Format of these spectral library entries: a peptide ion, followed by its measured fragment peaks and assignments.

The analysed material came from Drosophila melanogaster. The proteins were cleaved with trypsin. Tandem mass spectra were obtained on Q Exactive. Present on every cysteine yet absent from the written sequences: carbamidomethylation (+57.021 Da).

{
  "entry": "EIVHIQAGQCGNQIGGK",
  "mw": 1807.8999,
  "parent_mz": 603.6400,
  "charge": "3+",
  "peaks": [[101.069, 193], [102.055, 118, "a1"], [110.072, 225, "H immonium"], [129.066, 285, "int AG"], [130.086, 132, "y1-NH3"], [133.043, 137, "C(cam) immonium"], [147.112, 171, "y1"], [197.128, 84], [204.135, 96, "y2"], [215.139, 166, "a2"], [217.082, 72], [257.196, 269], [261.156, 554, "y3"], [371.167, 159], [374.238, 199, "y4"], [387.216, 83, "b7-H2O++"], [433.254, 76], [460.162, 91, "int QCGN"], [461.249, 197, "b4-H2O"], [479.260, 161, "b4"], [574.332, 156, "b5-H2O"], [591.361, 122], [592.345, 153, "b5"], [616.337, 74, "y6"], [673.361, 688, "y7"], [702.393, 586, "b6-H2O"], [720.400, 146, "b6"], [745.404, 72], [773.426, 290, "b7-H2O"], [776.369, 79], [777.377, 142], [791.436, 76, "b7"], [831.366, 143], [832.443, 544], [833.389, 440, "y8"], [848.463, 163, "b8"], [863.317, 86], [931.497, 85], [976.507, 137, "b9"], [1590.723, 1000]]
}
Reliability: near certain